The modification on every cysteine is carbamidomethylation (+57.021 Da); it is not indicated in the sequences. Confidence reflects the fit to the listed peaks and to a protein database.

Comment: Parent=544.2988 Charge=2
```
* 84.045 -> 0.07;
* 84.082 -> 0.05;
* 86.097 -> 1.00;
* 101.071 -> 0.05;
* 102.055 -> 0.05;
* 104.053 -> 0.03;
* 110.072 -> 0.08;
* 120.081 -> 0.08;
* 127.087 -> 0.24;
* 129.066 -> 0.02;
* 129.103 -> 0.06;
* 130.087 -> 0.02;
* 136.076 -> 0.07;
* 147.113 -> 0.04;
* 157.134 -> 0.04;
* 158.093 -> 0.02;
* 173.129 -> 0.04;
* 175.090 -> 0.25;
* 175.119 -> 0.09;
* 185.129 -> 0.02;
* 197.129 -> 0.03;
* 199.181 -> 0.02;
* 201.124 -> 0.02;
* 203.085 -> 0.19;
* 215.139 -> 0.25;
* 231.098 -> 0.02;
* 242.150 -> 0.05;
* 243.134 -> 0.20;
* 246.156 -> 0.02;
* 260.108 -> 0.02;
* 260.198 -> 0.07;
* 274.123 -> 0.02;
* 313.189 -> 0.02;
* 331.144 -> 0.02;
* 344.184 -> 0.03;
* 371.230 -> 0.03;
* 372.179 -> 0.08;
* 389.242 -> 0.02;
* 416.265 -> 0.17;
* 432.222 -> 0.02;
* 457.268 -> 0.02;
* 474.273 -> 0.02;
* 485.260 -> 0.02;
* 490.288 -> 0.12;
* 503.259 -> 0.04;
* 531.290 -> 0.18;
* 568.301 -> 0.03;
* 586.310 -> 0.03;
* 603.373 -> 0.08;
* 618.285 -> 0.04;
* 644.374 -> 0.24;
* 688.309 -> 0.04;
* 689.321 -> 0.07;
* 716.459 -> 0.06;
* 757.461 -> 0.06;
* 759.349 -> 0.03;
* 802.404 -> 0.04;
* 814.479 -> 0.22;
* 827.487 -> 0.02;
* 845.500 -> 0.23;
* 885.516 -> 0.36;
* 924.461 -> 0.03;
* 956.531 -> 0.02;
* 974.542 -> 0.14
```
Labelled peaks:
immonium L/I: 86.097
internal-AG-28: 101.071
immonium M: 104.053
internal-AG: 129.066
internal-IA-28: 157.134
y1-17: 158.093
a2: 175.090
y1: 175.119
internal-IA: 185.129
b2: 203.085
internal-AGL: 242.150
y2: 246.156
internal-MAG: 260.108
b3: 274.123
b4: 331.144
y4: 416.265
y5: 531.290
y6: 644.374
y7: 757.461
y8: 814.479
y9: 885.516
Suggested sequence: AMAGLIDGIAR (almost certain)
Modifications: none; Molecular formula: C46H82N14O14S; Precursor mass error: -2.3 ppm; Intensity explained: 53%; Bond coverage: 8 of 10; From protein: D-cysteine desulfhydrase (dcyD, A0A7H8UFF6); Species: Enterobacter cloacae; Order not shown by the fragments: A1-M2, G8-I9

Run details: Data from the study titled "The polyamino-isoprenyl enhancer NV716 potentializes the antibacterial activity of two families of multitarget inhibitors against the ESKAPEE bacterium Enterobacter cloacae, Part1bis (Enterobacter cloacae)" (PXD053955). Species: Enterobacter cloacae. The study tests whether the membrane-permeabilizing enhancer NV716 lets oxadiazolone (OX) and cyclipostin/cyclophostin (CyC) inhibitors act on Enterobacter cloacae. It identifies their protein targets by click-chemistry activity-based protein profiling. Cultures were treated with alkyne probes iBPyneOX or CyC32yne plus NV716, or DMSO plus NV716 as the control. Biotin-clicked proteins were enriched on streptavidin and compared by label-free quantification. Peptides were produced with trypsin as the protease. What were the spectra measured on? Q Exactive Plus. The software merged each recognised isotope cluster into one peak at charge 1.